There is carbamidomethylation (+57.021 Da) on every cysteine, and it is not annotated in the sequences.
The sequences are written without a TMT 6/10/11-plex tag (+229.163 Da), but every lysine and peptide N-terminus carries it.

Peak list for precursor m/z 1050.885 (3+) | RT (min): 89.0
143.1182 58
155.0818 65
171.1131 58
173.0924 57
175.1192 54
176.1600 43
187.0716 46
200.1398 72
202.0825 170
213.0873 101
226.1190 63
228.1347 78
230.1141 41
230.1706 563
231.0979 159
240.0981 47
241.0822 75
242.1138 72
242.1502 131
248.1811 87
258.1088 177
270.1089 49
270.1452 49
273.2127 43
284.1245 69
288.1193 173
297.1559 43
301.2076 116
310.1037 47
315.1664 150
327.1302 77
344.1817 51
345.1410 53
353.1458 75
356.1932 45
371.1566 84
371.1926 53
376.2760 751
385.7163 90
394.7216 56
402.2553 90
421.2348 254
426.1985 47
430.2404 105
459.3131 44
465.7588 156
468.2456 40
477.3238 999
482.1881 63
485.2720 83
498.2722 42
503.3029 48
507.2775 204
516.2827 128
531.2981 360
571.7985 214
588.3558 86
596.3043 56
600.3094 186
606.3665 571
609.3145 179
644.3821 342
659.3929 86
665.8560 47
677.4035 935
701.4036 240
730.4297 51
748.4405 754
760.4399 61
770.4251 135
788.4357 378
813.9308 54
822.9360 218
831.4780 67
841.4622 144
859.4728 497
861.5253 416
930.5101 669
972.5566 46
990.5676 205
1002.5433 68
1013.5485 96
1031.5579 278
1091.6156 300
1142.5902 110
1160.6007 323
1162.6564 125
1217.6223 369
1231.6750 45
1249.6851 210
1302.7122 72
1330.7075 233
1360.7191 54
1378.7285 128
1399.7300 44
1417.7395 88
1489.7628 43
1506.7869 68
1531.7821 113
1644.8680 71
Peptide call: ATELGSAATEGLSNLQESATELAAETK
Estimated confidence: very high
Modified residues: only the fixed ones | Molecular formula: C127[13C]8H226N32[15N]2O51 | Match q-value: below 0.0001
Assigned peaks: 376.2760 is y1 +K, 477.3238 is y2 +T, 606.3665 is y3 +E, 677.4035 is y4 +A, 748.4405 is y5 +A, 861.5253 is y6 +L, 990.5676 is y7 +E, 1091.6156 is y8 +T, 1162.6564 is y9 +A, 1249.6851 is y10 +S, 1378.7285 is y11 +E, 1506.7869 is y12 +Q, 301.2076 is b1 +A, 402.2553 is b2 +T, 531.2981 is b3 +E, 644.3821 is b4 +L, 701.4036 is b5 +G, 788.4357 is b6 +S, 859.4728 is b7 +A, 930.5101 is b8 +A, 1031.5579 is b9 +T, 1160.6007 is b10 +E, 1217.6223 is b11 +G, 1330.7075 is b12 +L, 1417.7395 is b13 +S, 1531.7821 is b14 +N, 1644.8680 is b15 +L, 459.3131 is y2-H2O, 588.3558 is y3-H2O, 659.3929 is y4-H2O, 730.4297 is y5-H2O, 972.5566 is y7-H2O, 1231.6750 is y10-H2O, 1360.7191 is y11-H2O, 1489.7628 is y12-NH3, 770.4251 is b6-H2O, 841.4622 is b7-H2O, 1013.5485 is b9-H2O, 1142.5902 is b10-H2O, 1399.7300 is b13-H2O, 273.2127 is a1, 503.3029 is a3, 760.4399 is a6, 831.4780 is a7, 1302.7122 is a12, 143.1182 is int(LG-CO), 155.0818 is int(AT-H2O), 171.1131 is int(LG), 173.0924 is int(AT), 187.0716 is int(EG), 200.1398 is int(NL-CO), 202.0825 is int(SN), 213.0873 is int(TE-H2O), 228.1347 is int(NL), 230.1141 is int(SAA), 231.0979 is int(TE), 240.0981 is int(QE-H2O), 242.1502 is int(LQ), 258.1088 is int(QE), 270.1089 is int(TEG-H2O), 288.1193 is int(TEG), 297.1559 is int(LSN-H2O), 315.1664 is int(LSN), 327.1302 is int(QES-H2O), 344.1817 is int(TEL), 345.1410 is int(QES), 356.1932 is int(NLQ), 371.1926 is int(LQE), 230.1706 is whole tag

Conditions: Sample from Synechococcus elongatus PCC 7942 = FACHB-805. Sample conditions: strain: PCC 7942. Digestion: trypsin. Measurements were performed with Q Exactive HF as the instrument.